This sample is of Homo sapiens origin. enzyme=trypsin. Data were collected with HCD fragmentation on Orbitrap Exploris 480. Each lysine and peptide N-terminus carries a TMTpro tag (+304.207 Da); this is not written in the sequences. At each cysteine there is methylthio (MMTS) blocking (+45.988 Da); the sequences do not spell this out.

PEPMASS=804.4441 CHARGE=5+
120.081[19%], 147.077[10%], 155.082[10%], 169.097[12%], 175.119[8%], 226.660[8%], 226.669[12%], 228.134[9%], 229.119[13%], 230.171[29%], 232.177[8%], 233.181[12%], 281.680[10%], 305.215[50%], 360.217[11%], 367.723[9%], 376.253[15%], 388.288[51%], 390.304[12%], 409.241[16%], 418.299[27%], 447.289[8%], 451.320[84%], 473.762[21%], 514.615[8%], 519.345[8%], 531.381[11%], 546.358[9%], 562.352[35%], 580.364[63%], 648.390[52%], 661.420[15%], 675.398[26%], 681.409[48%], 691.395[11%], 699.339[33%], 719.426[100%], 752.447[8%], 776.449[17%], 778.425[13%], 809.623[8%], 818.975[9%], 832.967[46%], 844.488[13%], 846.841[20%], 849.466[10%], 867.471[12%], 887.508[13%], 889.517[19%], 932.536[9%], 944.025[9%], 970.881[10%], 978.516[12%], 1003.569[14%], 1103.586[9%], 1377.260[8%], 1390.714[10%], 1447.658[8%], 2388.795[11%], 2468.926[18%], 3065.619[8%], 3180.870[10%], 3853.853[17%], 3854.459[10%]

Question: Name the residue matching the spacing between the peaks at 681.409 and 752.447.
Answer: gap=71.038; residue=alanine (A); residue mass=71.037

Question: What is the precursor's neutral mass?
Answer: Neutral mass = 5 × (m/z − 1.00728) = 4017.184 Da.

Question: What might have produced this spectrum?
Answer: ITEAPASEKEIVEVKEENIEDATEK
Est. probability: 0.99
Close rivals: -

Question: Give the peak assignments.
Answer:
ion	m/z
internal AP	169.097
internal NI	228.134
internal VE	229.119
y2-H2O++	281.680
whole tag	305.215
y4-H2O++	367.723
a1	390.304
b1	418.299
y1	451.320
b2	519.345
y2-H2O	562.352
y2	580.364
b3	648.390
internal EVK	661.420
y3	681.409
internal EKE	691.395
b4	719.426
y4	752.447
internal SEKE	778.425
b10++	832.967
y5-H2O	849.466
y5	867.471
b6	887.508
b11++	889.517
b17+++	932.536
y6-H2O	978.516
b13++	1003.569
b8	1103.586